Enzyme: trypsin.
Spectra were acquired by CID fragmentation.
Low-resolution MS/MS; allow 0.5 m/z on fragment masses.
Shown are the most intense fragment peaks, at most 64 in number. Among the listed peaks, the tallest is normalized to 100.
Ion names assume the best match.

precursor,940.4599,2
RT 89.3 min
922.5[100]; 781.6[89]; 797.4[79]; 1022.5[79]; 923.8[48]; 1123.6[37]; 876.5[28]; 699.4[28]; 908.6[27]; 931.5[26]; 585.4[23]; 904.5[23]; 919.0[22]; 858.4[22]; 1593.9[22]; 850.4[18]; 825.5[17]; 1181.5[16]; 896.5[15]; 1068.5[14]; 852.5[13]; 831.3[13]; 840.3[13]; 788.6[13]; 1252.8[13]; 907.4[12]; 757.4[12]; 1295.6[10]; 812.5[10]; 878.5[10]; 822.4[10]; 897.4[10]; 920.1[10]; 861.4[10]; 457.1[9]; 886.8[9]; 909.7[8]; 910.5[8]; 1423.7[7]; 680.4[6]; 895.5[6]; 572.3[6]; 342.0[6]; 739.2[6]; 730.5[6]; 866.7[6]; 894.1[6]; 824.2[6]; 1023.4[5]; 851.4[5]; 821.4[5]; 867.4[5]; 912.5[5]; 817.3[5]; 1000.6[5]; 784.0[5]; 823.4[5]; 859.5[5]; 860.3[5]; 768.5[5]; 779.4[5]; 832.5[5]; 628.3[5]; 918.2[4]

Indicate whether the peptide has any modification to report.
No, none to report.

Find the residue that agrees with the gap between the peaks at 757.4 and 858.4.
A residue mass of 101.0, that of threonine (T), matches the observed gap of 101.0.

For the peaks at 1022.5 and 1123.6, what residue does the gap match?
Here the gap is 101.1, a match for threonine (T) with its residue mass of 101.0.

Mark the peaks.
y7 585.4; b6 628.3; y8 699.4; b7-H2O 739.2; b7 757.4; y16-H2O++ 788.6; y16++ 797.4; y9 812.5; b8-H2O 840.3; y17-H2O++ 852.5; b8 858.4; b8 isotope 859.5; y17++ 861.4; y10-NH3 908.6; y10-NH3 isotope 909.7; precursor-H2O++ 931.5; y11 1022.5; y11 isotope 1023.4; b10 1068.5; y12 1123.6; b11 1181.5; y13 1252.8; b12 1295.6; b14 1423.7; y16 1593.9

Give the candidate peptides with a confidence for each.
TGQPDEETPLLNGAGPGAR [0.99]

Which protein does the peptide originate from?
H(+)/Cl(-) exchange transporter 7 (Clcn7, O70496), residues 27 to 45.

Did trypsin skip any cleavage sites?
None present.